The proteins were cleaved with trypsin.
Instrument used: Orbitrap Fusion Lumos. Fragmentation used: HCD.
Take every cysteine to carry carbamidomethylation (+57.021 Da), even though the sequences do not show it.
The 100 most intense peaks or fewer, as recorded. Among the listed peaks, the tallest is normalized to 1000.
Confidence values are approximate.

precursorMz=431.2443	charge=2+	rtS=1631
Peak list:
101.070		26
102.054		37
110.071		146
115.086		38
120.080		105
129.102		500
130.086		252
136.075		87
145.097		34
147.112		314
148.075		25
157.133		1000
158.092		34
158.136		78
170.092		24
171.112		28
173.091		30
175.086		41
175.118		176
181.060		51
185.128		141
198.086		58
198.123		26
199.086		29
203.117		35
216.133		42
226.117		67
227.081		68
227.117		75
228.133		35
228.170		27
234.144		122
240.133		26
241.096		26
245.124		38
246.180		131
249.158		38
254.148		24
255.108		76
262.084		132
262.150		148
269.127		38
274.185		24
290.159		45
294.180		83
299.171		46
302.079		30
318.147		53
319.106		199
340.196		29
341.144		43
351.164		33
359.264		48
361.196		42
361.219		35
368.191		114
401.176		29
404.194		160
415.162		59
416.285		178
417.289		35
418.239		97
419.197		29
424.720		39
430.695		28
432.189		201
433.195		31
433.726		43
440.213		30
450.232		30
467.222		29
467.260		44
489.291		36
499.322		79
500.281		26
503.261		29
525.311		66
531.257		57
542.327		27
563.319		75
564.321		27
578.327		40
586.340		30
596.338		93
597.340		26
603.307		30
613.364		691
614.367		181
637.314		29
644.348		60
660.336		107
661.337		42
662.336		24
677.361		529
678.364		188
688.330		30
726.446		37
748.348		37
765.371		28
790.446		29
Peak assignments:
147.112 y1+ +K
246.180 y2+ +V
359.264 y3+ +L
416.285 y4+ +G
563.319 y5+ +M(ox)
677.361 y6+ +N
790.446 y7+ +I
185.128 b2+ +AI
299.171 b3+ +N
129.102 y1-H2O+
130.086 y1-NH3+
228.170 y2-H2O+
499.322 y5-CH4SO+
613.364 y6-CH4SO+
660.336 y6-NH3+
726.446 y7-CH4SO+
157.133 a2+
318.147 M(ox)GL internal
319.106 NM(ox)G internal
432.189 INM(ox)G internal
158.136 a2+ iso1
417.289 y4+ iso1
433.195 INM(ox)G internal iso1
564.321 y5+ iso1
614.367 y6-CH4SO+ iso1
661.337 y6-NH3+ iso1
662.336 y6-NH3+ iso2
678.364 y6+ iso1
Call: AINM(ox)GLVK
Confidence in the match: firm, 99%
Formula: C37H68N10O11S; Theoretical neutral mass: 860.4790 Da; Precursor mass error: -5.7 ppm; Intensity explained: 58%; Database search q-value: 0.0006; Observed mass: 860.474 Da